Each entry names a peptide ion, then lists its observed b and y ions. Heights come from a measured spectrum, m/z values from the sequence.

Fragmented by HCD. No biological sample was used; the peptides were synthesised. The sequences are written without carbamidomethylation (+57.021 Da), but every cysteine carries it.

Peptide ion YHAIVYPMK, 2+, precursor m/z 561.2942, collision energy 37
147.113 : 34.57 "y1"
278.153 : 19.73 "y2"
301.130 : 98.93 "b2"
372.167 : 45.12 "b3"
375.206 : 100.00 "y3"
479.763 : 20.61 "y8++"
485.251 : 14.22 "b4"
538.269 : 30.76 "y4"
584.319 : 37.23 "b5"
637.338 : 8.28 "y5"
747.382 : 18.95 "b6"
750.422 : 11.65 "y6"
821.459 : 29.27 "y7"
844.435 : 0.72 "b7"
958.518 : 1.15 "y8"
975.476 : 0.77 "b8"

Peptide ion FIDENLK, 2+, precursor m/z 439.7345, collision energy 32
147.113 : 35.18 "y1"
260.197 : 17.72 "y2"
261.160 : 10.13 "b2"
374.240 : 15.16 "y3"
503.282 : 23.65 "y4"
618.309 : 100.00 "y5"
731.393 : 37.55 "y6"

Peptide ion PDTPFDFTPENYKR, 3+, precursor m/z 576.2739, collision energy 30
175.119 : 7.81 "y1"
213.087 : 31.93 "b2"
314.135 : 21.08 "b3"
403.711 : 60.84 "y6++"
411.187 : 4.10 "b4"
454.235 : 10.58 "y7++"
466.277 : 3.56 "y3"
527.769 : 4.64 "y8++"
558.256 : 6.40 "b5"
580.320 : 12.31 "y4"
585.283 : 5.15 "y9++"
658.817 : 5.08 "y10++"
673.283 : 31.62 "b6"
707.344 : 31.91 "y11++"
709.363 : 11.82 "y5"
757.867 : 19.84 "y12++"
806.416 : 100.00 "y6"
815.381 : 8.54 "y13++"
820.351 : 8.45 "b7"
907.463 : 16.72 "y7"
1054.532 : 7.10 "y8"
1169.559 : 5.27 "y9"

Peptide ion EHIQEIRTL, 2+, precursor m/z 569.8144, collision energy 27
132.102 : 0.66 "y1"
233.150 : 3.25 "y2"
267.109 : 79.15 "b2"
380.193 : 37.26 "b3"
389.251 : 17.99 "y3"
436.764 : 1.56 "y7++"
453.743 : 5.15 "b7++"
502.335 : 29.15 "y4"
504.267 : 8.48 "b8++"
505.293 : 36.65 "y8++"
508.251 : 6.23 "b4"
631.377 : 32.93 "y5"
637.294 : 6.31 "b5"
750.378 : 2.88 "b6"
759.436 : 100.00 "y6"
872.520 : 98.68 "y7"
906.479 : 1.04 "b7"
1009.579 : 0.43 "y8"

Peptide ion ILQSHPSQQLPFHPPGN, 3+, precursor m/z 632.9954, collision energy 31
133.061 : 2.08 "y1"
190.082 : 1.15 "y2"
227.175 : 18.18 "b2"
287.135 : 8.20 "y3"
355.234 : 2.69 "b3"
383.188 : 15.39 "y7++"
384.188 : 100.00 "y4"
446.238 : 3.69 "b8++"
510.267 : 5.77 "b9++"
521.247 : 9.95 "y5"
566.809 : 1.42 "b10++"
579.325 : 6.75 "b5"
615.336 : 4.08 "b11++"
659.831 : 2.15 "y12++"
668.315 : 3.62 "y6"
728.360 : 2.30 "y13++"
763.410 : 1.77 "b7"
765.368 : 55.62 "y7"
771.876 : 1.57 "y14++"
835.905 : 3.67 "y15++"
878.452 : 6.10 "y8"
891.468 : 11.21 "b8"
1006.510 : 1.19 "y9"
1019.527 : 22.33 "b9"
1132.611 : 4.06 "b10"
1134.569 : 1.50 "y10"
1318.654 : 5.33 "y12"

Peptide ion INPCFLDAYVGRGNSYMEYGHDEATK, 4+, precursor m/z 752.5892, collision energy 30
147.113 : 33.62 "y1"
228.134 : 100.00 "b2"
319.198 : 5.69 "y3"
379.177 : 5.95 "y7++"
448.240 : 10.61 "y4"
460.709 : 17.52 "y8++"
563.267 : 11.25 "y5"
590.751 : 8.26 "y10++"
638.620 : 5.37 "y17+++"
700.326 : 21.48 "y6"
754.996 : 9.12 "y20+++"
757.348 : 51.95 "y7"
792.690 : 7.52 "y21+++"
841.713 : 28.12 "y22+++"
907.892 : 8.68 "y16++"
920.411 : 30.30 "y8"
927.407 : 81.25 "y24+++"
957.426 : 10.89 "y17++"
1038.958 : 22.12 "y18++"
1049.453 : 19.52 "y9"
1074.476 : 24.82 "y19++"
1131.990 : 30.52 "y20++"
1180.494 : 9.42 "y10"
1188.532 : 28.78 "y21++"
1262.066 : 18.66 "y22++"
1342.081 : 10.04 "y23++"